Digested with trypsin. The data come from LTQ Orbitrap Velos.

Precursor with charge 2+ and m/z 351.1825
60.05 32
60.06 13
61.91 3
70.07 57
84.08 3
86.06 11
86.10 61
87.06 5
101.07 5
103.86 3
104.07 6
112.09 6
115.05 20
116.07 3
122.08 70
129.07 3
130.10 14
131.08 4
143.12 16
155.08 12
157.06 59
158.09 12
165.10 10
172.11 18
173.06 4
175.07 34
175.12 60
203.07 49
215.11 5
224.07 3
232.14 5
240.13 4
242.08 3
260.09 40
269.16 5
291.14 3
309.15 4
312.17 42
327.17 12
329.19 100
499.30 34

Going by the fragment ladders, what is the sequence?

With m/z 351.1825 and charge 2+, the precursor has a neutral mass of 700.350 Da.

The y ladder begins at 19.018 (water plus a proton) and is read from the C-terminus:
y1 175.12: +156.10 = R
y2 232.14: +57.02 = G
y3 329.19: +97.05 = P
y5 499.30: +170.11 = perhaps A + V, or G + L/I (order unknown)
From the last y ion to the whole peptide (MH+): 202.06 = perhaps A + M, or C + V, or D + S (order unknown)

b ions, from the N-terminus, starting at a proton (1.007):
b2 203.07: +202.06 = perhaps A + M, or C + V, or D + S (order unknown)
b3 260.09: +57.02 = G

Between the cleavages of b 260.09 and y 329.19, by the precursor mass: 113.09 = L/I

These steps get as far as <gap 202.06>GLPGR, leaving the gaps open. Any L could be I.

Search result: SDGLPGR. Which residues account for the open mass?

Gap 202.06 -> SD (202.059)
Calculated mass 700.350 Da; observed 700.350 Da.

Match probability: 95%
Peak identities: y1 175.12, y2 232.14, y3 329.19, y5 499.30, b2 203.07, b3 260.09, y1-17 158.09, y2-17 215.11, y3-17 312.17, b3-18 242.08, a1 60.05, a2 175.07, internal-PG 155.08, internal-DG 173.06, immonium P 70.07, immonium L/I 86.10, immonium R-17 112.09